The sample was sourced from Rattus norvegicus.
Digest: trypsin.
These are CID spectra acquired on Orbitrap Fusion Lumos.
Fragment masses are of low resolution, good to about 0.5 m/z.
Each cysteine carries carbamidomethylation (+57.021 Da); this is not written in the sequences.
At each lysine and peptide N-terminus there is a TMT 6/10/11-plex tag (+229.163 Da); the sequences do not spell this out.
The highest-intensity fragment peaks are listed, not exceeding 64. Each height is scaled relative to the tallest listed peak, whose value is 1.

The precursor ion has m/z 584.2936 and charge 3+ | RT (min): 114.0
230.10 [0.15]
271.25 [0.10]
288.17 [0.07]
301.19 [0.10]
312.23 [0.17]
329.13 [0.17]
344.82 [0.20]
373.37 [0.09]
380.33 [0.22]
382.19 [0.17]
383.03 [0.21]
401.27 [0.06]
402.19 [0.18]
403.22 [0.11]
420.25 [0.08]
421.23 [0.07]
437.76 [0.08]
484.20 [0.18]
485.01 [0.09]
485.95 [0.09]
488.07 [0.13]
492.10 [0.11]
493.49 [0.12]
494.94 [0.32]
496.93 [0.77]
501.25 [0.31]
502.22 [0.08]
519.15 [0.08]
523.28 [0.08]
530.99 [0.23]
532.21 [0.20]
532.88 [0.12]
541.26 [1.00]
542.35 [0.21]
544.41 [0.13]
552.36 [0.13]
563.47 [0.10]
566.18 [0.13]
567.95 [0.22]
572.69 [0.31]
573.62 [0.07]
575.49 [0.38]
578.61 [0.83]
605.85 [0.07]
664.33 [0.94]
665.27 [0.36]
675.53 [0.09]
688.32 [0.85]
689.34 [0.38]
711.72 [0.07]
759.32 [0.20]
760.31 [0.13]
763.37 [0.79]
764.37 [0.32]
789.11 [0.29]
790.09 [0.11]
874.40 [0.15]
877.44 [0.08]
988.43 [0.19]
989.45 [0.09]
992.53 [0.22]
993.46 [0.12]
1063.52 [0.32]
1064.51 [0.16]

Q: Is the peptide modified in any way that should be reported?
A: Modifications to report: none.

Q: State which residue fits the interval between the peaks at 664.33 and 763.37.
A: It works out to 99.04, which fits valine (V) (residue mass 99.07).

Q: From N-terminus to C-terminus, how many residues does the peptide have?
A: It has 14 residues.

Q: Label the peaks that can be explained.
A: 312.23 y2 | 484.20 y4 | 541.26 y5 | 271.25 y5 2+ | 688.32 y6 | 344.82 y6 2+ | 759.32 y7 | 380.33 y7 2+ | 874.40 y8 | 437.76 y8 2+ | 988.43 y9 | 494.94 y9 2+ | 544.41 y10 2+ | 675.53 y12 2+ | 402.19 b2 | 501.25 b3 | 664.33 b4 | 763.37 b5 | 877.44 b6 | 992.53 b7 | 496.93 b7 2+ | 1063.52 b8 | 605.85 b9 2+ | 789.11 b13 2+ | 578.61 precursor-H2O 3+ | 502.22 b3 iso1 | 542.35 y5 iso1 | 665.27 b4 iso1 | 689.34 y6 iso1 | 760.31 y7 iso1 | 764.37 b5 iso1 | 989.45 y9 iso1 | 993.46 b7 iso1 | 1064.51 b8 iso1

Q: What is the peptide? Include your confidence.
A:
1. GDVYVNDAFGTAHR (confident, 99%)

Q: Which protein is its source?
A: Phosphoglycerate kinase 1 (Pgk1, P16617), residues 158 to 171; it is shared, with other genes numbering 1.

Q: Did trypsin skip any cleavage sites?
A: No, none.